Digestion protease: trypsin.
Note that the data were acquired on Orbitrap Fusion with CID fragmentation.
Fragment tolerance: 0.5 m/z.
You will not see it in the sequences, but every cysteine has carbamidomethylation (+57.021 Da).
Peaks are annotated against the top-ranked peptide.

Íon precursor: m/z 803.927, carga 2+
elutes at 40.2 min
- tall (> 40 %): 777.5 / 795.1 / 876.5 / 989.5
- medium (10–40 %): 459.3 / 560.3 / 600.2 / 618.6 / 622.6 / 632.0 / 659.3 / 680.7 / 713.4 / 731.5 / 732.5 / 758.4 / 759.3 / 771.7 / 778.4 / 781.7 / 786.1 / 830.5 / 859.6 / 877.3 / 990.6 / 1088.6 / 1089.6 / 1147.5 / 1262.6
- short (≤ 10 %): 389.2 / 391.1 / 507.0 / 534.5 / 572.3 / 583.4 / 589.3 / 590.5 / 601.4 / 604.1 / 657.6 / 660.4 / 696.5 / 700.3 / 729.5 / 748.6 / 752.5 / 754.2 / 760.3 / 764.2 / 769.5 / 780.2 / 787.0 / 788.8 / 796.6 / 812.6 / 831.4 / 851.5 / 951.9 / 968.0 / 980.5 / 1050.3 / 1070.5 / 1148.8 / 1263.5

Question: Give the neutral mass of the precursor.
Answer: Taking the proton mass 1.00728 off the m/z and then multiplying by 2 gives 1605.839 Da.

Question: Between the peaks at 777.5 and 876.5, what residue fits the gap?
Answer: Here the gap is 99.0, a match for valine (V) with its residue mass of 99.1.

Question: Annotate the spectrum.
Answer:
y4: 459.3
y5: 560.3
y7: 777.5
y7^2: 389.2
y8: 876.5
y9: 989.5
y10: 1088.6
b3: 391.1
b6: 731.5
b7: 830.5
b10: 1148.8
y10-H2O: 1070.5
b6-H2O: 713.4
b7-H2O: 812.6
a5: 590.5
a8: 859.6
parent-H2O^2: 795.1
y7 13C: 778.4
b7 13C: 831.4
y8 13C: 877.3
y9 13C: 990.6
y10 13C: 1089.6

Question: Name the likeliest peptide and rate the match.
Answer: ENFKVIVGCTPQSK (confident, 99%)